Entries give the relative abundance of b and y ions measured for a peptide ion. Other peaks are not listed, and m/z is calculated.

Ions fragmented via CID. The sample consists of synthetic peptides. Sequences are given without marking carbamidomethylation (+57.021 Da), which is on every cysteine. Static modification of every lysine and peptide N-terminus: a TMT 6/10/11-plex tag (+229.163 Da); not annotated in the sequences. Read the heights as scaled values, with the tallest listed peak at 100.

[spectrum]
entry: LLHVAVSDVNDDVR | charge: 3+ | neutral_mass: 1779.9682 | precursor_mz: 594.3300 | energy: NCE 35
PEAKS
175.119,3%[y1] 274.187,31%[y2] 297.202,40%[b3++] 343.254,8%[b1] 346.736,50%[b4++] 359.180,2%[y6++] 382.255,100%[b5++] 389.214,4%[y3] 416.693,1%[y7++] 431.789,47%[b6++]
456.338,29%[b2] 460.209,3%[y8++] 475.305,20%[b7++] 504.241,5%[y4] 509.744,3%[y9++] 532.819,37%[b8++] 545.262,8%[y10++] 582.353,19%[b9++] 618.284,20%[y5] 639.374,6%[b10++]
663.326,3%[y12++] 692.466,8%[b4] 696.888,7%[b11++] 717.353,20%[y6] 719.868,4%[y13++] 754.401,88%[b12++] 763.503,9%[b5] 803.936,8%[b13++] 832.380,23%[y7] 862.571,4%[b6]
919.412,48%[y8] 1018.480,24%[y9] 1089.517,19%[y10] 1188.585,1%[y11]

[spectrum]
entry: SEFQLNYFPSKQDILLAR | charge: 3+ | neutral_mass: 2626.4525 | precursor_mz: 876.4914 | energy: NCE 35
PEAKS
317.202,3%[b1] 359.240,1%[y3] 446.245,11%[b2] 472.324,3%[y4] 585.408,46%[y5] 593.313,10%[b3] 636.896,3%[y9++] 685.422,39%[y10++] 700.435,5%[y6] 721.372,28%[b4]
758.956,19%[y11++] 828.494,6%[y7] 834.456,15%[b5] 840.488,19%[y12++] 897.509,6%[y13++] 900.490,3%[b11++] 948.499,26%[b6] 954.051,11%[y14++] 964.520,6%[b12++] 1018.081,4%[y15++]
1022.033,100%[b13++] 1078.575,12%[b14++] 1091.615,16%[y16++] 1111.562,19%[b7] 1135.117,17%[b15++] 1156.136,7%[y17++] 1185.752,2%[y8] 1191.659,9%[b16++] 1227.178,27%[b17++] 1258.631,16%[b8]
1272.784,4%[y9] 1369.836,32%[y10] 1516.905,4%[y11] 1679.968,1%[y12]

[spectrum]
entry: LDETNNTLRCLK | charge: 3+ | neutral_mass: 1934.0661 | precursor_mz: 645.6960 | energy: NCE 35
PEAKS
343.254,10%[b1] 376.276,29%[y1] 403.249,2%[y4++] 458.281,60%[b2] 459.791,19%[y5++] 489.360,21%[y2] 510.315,6%[y6++] 567.337,6%[y7++] 587.324,23%[b3] 624.358,19%[y8++]
649.390,12%[y3] 674.882,52%[y9++] 688.371,8%[b4] 723.864,8%[b10++] 739.403,100%[y10++] 780.406,12%[b11++] 796.917,52%[y11++] 802.414,17%[b5] 916.457,12%[b6] 918.576,4%[y5]
1017.505,8%[b7] 1130.589,4%[b8] 1133.666,4%[y7]

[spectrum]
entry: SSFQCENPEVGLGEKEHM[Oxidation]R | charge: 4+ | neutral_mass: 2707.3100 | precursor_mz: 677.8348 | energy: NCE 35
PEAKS
230.110,6%[y3++] 317.202,2%[b1] 358.857,1%[y6+++] 377.864,1%[y7+++] 404.234,10%[b2] 415.559,1%[y8+++] 434.566,1%[y9+++] 459.213,2%[y3] 467.589,2%[y10+++] 473.261,6%[y5++]
510.603,2%[y11+++] 537.782,6%[y6++] 542.954,64%[y12+++] 551.303,22%[b3] 566.293,9%[y7++] 580.968,8%[y13+++] 588.256,3%[y4] 622.835,7%[y8++] 623.982,5%[y14+++] 651.345,42%[y9++]
700.880,28%[y10++] 720.012,3%[y16+++] 765.401,10%[y11++] 769.035,1%[y17+++] 796.395,6%[b17+++] 798.046,1%[y18+++] 813.927,100%[y12++] 839.392,12%[b5] 845.407,5%[b18+++] 870.949,38%[y13++]
935.470,9%[y14++] 968.435,11%[b6] 1015.485,6%[y15++] 1082.477,15%[b7] 1125.559,2%[b16++] 1196.565,2%[y18++]